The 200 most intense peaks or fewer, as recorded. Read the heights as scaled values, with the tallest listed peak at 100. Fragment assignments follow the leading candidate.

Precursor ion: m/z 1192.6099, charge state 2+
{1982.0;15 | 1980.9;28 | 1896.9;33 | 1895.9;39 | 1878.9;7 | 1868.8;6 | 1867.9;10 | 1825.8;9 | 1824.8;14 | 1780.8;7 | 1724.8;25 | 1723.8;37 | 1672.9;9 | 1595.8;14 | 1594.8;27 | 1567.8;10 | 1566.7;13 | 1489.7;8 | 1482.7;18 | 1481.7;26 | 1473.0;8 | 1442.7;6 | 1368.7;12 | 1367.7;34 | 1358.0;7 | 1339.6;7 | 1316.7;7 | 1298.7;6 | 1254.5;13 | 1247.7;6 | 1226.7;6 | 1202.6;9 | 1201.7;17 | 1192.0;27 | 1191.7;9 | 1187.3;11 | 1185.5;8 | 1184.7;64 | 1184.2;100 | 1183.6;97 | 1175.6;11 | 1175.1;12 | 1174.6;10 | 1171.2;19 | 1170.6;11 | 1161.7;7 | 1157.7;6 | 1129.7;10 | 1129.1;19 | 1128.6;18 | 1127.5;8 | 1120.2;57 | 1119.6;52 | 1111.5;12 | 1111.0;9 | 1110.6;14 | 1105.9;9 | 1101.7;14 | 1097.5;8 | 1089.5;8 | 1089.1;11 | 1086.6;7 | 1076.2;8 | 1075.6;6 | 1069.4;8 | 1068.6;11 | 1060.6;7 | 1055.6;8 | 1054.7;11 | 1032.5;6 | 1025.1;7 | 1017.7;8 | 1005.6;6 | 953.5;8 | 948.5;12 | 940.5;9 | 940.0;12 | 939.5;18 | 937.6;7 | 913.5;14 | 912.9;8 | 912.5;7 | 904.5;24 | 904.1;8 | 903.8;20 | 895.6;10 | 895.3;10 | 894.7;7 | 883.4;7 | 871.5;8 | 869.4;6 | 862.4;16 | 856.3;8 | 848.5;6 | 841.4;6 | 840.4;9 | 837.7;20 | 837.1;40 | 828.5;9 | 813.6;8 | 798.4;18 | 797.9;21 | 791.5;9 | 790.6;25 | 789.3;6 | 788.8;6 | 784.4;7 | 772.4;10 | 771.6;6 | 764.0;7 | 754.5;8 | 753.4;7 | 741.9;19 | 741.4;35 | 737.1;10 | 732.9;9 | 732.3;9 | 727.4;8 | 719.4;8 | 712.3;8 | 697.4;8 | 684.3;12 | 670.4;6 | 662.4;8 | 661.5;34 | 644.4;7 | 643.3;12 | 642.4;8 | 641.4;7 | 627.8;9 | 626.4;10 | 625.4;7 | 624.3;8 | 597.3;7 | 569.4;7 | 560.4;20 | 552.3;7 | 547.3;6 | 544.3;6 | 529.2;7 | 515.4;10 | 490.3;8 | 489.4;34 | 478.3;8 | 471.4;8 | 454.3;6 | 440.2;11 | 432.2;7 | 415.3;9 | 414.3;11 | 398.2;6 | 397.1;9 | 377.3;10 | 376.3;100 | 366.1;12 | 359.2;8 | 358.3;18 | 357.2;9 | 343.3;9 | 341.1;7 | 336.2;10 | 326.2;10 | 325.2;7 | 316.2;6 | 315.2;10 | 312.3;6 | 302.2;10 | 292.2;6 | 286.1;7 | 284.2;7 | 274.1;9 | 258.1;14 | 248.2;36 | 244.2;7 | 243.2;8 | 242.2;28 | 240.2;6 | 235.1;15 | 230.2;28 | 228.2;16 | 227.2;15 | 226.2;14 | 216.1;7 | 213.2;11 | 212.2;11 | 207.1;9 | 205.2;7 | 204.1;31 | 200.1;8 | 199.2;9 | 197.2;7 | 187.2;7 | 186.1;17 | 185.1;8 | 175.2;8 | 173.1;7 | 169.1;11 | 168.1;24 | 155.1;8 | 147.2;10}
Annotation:
mz,ion
147.2,y1 +K
248.2,y2 +T
376.3,y3 +K
489.4,y4 +I
560.4,y5 +A
661.5,y6 +T
790.6,y7 +E
1017.7,y9 +NI
1201.7,y11 +AL
1316.7,y12 +D
1473.0,y13 +R
737.1,y13^2
1672.9,y15 +AE
837.1,y15^2
1025.1,y18^2 +NFD
1075.6,y19^2 +T
235.1,b2 +AY
336.2,b3 +T
597.3,b5 +NF
712.3,b6 +D
912.5,b8 +AE
1068.6,b9 +R
1254.5,b11 +DA
1367.7,b12 +L
1481.7,b13 +N
741.4,b13^2
1594.8,b14 +I
1723.8,b15 +E
1824.8,b16 +T
1895.9,b17 +A
1119.6,b20^2 +IKT
230.2,y2-18
358.3,y3-18
471.4,y4-18
1298.7,y12-18
432.2,b4-18
1878.9,b17-17
207.1,a2
569.4,a5
684.3,a6
1339.6,a12
1183.6,precursor-18^2
377.3,y3 iso1
490.3,y4 iso1
662.4,y6 iso1
791.5,y7 iso1
1069.4,b9 iso1
1202.6,y11 iso1
1368.7,b12 iso1
1482.7,b13 iso1
1595.8,b14 iso1
1724.8,b15 iso1
1825.8,b16 iso1
1896.9,b17 iso1
ID: AYTNFDAERDALNIETAIKTK 0.99
Mods: none; Elemental formula: C104H166N28O36; Monoisotopic mass: 2383.2020 Da; Bonds covered: 17 of 20; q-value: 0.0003; Measured neutral mass: 2383.205 Da; Residues the ladder does not order: A1-Y2, N4-F5, A7-E8

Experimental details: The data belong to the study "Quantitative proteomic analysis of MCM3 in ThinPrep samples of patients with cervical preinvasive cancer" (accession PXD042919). The sample material stems from Homo sapiens. Conditions of this sample: material: cervical cytology cells (ThinPrep liquid-based sample); method: Orbitrap Fusion Lumos, DDA. The digest was prepared with trypsin. Expect fragment mass errors of up to 0.5 m/z.